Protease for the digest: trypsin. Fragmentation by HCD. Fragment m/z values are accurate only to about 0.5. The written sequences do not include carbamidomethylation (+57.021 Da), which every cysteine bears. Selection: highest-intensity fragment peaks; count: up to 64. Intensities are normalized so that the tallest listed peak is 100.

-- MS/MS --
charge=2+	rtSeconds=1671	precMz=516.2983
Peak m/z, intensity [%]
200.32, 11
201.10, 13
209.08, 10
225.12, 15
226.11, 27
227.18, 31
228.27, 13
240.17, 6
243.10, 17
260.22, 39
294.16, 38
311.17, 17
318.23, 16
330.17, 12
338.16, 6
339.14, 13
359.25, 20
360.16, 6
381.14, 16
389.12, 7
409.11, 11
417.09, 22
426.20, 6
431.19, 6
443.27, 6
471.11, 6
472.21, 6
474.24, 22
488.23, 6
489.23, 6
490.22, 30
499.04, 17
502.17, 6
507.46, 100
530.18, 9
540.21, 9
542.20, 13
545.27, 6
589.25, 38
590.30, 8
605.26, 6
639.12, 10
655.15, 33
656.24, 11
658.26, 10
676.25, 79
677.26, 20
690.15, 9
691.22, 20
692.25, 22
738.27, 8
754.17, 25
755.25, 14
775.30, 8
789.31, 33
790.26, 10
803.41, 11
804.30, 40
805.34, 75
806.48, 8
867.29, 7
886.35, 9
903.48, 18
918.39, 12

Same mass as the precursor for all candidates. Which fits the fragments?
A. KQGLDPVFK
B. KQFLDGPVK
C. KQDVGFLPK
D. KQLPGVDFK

A
How many b and y ions match? 10 for A, 4 for B, 5 for C and 6 for D.

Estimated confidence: 0.99
Explained peaks:
b2-NH3 240.17
y2 294.16
b4-H2O 409.11
y4-H2O 472.21
y4 490.22
prec-H2O 2+ 507.46
b5 542.20
y5 605.26
b7 738.27
y7 775.30
y8 903.48